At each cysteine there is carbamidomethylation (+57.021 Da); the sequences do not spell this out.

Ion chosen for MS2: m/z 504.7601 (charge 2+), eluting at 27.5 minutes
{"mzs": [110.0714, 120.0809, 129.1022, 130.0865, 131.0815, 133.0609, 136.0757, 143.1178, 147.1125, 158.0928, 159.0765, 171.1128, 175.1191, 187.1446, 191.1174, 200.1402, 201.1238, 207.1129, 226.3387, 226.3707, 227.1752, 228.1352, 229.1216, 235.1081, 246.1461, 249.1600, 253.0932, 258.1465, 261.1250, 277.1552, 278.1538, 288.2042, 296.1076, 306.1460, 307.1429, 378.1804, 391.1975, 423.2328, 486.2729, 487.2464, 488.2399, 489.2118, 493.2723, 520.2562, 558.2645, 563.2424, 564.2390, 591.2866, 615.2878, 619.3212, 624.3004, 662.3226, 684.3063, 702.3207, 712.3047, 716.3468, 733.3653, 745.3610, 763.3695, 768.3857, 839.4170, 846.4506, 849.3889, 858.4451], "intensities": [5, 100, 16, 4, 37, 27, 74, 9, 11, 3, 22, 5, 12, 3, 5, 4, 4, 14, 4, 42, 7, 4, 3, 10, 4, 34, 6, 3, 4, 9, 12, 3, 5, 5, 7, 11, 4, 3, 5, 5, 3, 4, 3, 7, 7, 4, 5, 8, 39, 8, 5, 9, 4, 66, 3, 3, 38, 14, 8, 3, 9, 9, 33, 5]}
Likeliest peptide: DHPAVAATLN 0.85
Precursor mass error: +2.0 ppm; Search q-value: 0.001; Precursor neutral mass: 1007.506 Da; Peptide ends: one end was not made by the enzyme
What each peak is: immonium H at 110.0714 | y(1) at 133.0609 | y(2)-H2O at 228.1352 | y(2)-NH3 at 229.1216 | y(2) at 246.1461 | b(2) at 253.0932 | b(5) at 520.2562 | b(6) at 591.2866 | b(7) at 662.3226 | b(8)-H2O at 745.3610 | b(8) at 763.3695 | b(9)-H2O at 858.4451

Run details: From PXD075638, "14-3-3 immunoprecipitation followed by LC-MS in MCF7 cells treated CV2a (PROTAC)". The sample comes from Homo sapiens. Sample details: strain: MCF7; material: cells; extract: pan-14-3-3 immunoprecipitation. Cleavage enzyme: trypsin. MS/MS on Orbitrap Exploris 480, fragmentation by HCD.